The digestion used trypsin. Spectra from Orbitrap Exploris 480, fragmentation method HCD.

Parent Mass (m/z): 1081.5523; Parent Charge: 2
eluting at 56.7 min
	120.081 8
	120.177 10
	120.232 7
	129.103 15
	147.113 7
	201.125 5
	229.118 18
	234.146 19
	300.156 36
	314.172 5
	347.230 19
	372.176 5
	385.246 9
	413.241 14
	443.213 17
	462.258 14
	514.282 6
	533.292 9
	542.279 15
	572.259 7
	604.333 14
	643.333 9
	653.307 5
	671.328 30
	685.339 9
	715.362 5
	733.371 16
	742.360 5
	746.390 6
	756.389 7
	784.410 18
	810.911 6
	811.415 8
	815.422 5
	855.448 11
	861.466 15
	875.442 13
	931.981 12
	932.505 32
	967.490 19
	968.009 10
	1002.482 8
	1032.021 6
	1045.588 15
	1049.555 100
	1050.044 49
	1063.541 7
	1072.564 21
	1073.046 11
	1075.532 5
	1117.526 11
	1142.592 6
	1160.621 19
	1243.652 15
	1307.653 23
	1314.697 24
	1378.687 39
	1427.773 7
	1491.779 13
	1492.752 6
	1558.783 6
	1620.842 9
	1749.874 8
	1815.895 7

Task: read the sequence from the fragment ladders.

The precursor ion (m/z 1081.5523, charge 2+) has a neutral mass of 2161.090 Da.

y series read C-terminus first; origin at water plus a proton (19.018):
y1 147.113: +128.095 = K
y2 234.146: +87.033 = S
y3 347.230: +113.084 = L/I
y4 462.258: +115.028 = D
y5 533.292: +71.034 = A
y6 604.333: +71.041 = A
y7 733.371: +129.038 = E
y8 861.466: +128.095 = K
y9 932.505: +71.039 = A
y10 1045.588: +113.083 = L/I
y11 1160.621: +115.033 = D
y12 1307.653: +147.032 = M(+15.99)
y13 1378.687: +71.034 = A
y14 1491.779: +113.092 = L/I
y16 1749.874: +258.095 = tentatively E + E
MH+ - last y ion: 412.22 = residues not identified by this step

b ladder, starting at 1.007 for a proton, read from the N-terminus:
b2 229.118: +228.111 = perhaps D + L/I, or E + V, or M + P (order unknown)
b3 300.156: +71.038 = A
b4 413.241: +113.085 = L/I
b5 542.279: +129.038 = E
b6 671.328: +129.049 = E
b7 784.410: +113.082 = L/I
b8 855.448: +71.038 = A
b9 1002.482: +147.034 = M(+15.99)
b10 1117.526: +115.044 = D
b? 1558.783: +441.257 = residues not identified by this step
b? 1815.895: +257.112 = perhaps A + W, or E + Q (order unknown)
Step from the final b ion to the whole peptide (MH+ - H2O): 328.19 = residues not identified by this step

Reading, N- to C-terminus: [228.111 Da]ALEELAM(ox)DLAKEAADLSK (unresolved stretches are given as masses). Any L could be I.

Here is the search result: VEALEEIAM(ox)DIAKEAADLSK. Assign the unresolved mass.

VE accounts for the 228.111 gap (calc. 228.111).
The whole peptide comes to 2161.082 Da, against 2161.090 measured.

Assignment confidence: 0.99
Peak assignments:
| m/z | ion |
|---|---|
| 129.103 | y_1-H2O |
| 147.113 | y_1 |
| 201.125 | a_2 |
| 229.118 | b_2 |
| 234.146 | y_2 |
| 300.156 | b_3 |
| 314.172 | internal EAL |
| 347.230 | y_3 |
| 372.176 | internal LEE |
| 385.246 | a_4 |
| 413.241 | b_4 |
| 443.213 | internal EALE |
| 462.258 | y_4 |
| 533.292 | y_5 |
| 542.279 | b_5 |
| 604.333 | y_6 |
| 643.333 | a_6 |
| 653.307 | b_6-H2O |
| 671.328 | b_6 |
| 715.362 | b_13++ |
| 733.371 | y_7 |
| 746.390 | y_14++ |
| 784.410 | b_7 |
| 810.911 | y_15++ |
| 811.415 | y_15++ iso1 |
| 815.422 | b_15++ |
| 855.448 | b_8 |
| 861.466 | y_8 |
| 875.442 | y_16++ |
| 931.981 | y_17++ |
| 932.505 | y_9 |
| 967.490 | y_18++ |
| 1002.482 | b_9 |
| 1032.021 | y_19++ |
| 1045.588 | y_10 |
| 1049.555 | p-CH4SO++ |
| 1072.564 | p-H2O++ |
| 1073.046 | p-NH3++ |
| 1117.526 | b_10 |
| 1142.592 | y_11-H2O |
| 1160.621 | y_11 |
| 1243.652 | y_12-CH4SO |
| 1307.653 | y_12 |
| 1314.697 | y_13-CH4SO |
| 1378.687 | y_13 |
| 1427.773 | y_14-CH4SO |
| 1491.779 | y_14 |
| 1558.783 | b_14 |
| 1620.842 | y_15 |
| 1749.874 | y_16 |
| 1815.895 | b_17 |